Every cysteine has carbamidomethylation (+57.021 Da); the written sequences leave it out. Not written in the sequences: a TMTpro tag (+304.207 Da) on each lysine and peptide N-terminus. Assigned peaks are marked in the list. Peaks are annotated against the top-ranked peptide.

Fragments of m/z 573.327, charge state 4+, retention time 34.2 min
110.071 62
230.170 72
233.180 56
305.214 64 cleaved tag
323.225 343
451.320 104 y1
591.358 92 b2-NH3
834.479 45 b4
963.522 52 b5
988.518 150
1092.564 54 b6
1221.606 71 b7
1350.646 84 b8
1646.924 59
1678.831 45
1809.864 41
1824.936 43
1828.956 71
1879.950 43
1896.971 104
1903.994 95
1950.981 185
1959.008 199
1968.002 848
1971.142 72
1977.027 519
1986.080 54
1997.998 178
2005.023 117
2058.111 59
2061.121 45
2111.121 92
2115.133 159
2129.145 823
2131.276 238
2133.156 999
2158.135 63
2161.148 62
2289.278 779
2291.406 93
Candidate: RFPEEEEEGKK [0.90]
Modifications: only the fixed ones
Intensity explained: 8%
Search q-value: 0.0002
Measured neutral mass: 2289.279 Da
Order not fixed by the main ion series: R1-E4, G9-K10

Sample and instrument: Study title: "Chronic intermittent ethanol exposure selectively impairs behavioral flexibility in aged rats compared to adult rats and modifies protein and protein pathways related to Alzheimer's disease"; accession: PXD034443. The biological material was derived from Rattus norvegicus. The sample: material: hippocampus; time: aged (70 weeks old at start); tmt mix: ethanol gavage and water gavage rats; fraction: 22. Peptides were generated by digestion with trypsin. Spectrometer: Q Exactive HF.